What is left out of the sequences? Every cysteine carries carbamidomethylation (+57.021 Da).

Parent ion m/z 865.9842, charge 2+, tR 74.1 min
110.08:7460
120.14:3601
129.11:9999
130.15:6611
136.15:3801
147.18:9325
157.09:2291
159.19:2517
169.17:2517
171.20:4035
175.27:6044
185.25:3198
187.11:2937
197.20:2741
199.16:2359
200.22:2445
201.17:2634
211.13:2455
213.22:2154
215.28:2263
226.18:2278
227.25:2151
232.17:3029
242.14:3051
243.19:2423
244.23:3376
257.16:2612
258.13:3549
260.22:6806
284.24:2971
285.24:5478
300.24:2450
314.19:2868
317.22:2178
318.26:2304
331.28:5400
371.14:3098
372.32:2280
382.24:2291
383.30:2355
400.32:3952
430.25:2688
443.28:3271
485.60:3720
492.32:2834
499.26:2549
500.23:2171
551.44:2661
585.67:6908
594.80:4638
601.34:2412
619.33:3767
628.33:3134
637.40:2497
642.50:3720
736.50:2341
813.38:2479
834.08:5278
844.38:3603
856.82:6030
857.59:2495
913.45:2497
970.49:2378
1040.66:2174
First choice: STFRPNPIGMSLVALK
Confidence: secure, 99%
Could also be: none found
Formula: C78H131N21O21S
Monoisotopic mass: 1729.9549 Da
Backbone bonds with an ion: 8 of 15
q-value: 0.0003
Observed mass: 1729.954 Da
Order taken from the database: S1-R4, P5-I8, S11-L12
Matched peaks: 147.18 [y1], 260.22 [y2], 331.28 [y3], 430.25 [y4], 492.32 [b4], 913.45 [b8], 970.49 [b9], 551.44 [b10(2+)], 736.50 [b14(2+)], 129.11 [y1-18], 242.14 [y2-18], 314.19 [y3-17], 171.20 [b2-18], 318.26 [b3-18], 856.82 [p-18(2+)], 120.14 [Imm-F]

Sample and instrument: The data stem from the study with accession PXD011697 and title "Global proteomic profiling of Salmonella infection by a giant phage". Sample conditions: organism: Salmonella enterica serovar Typhimurium; material: cells; medium: M9CA medium with glucose. Digested with trypsin. The measurements were made on Orbitrap Fusion Lumos. Fragment tolerance: 0.5 m/z.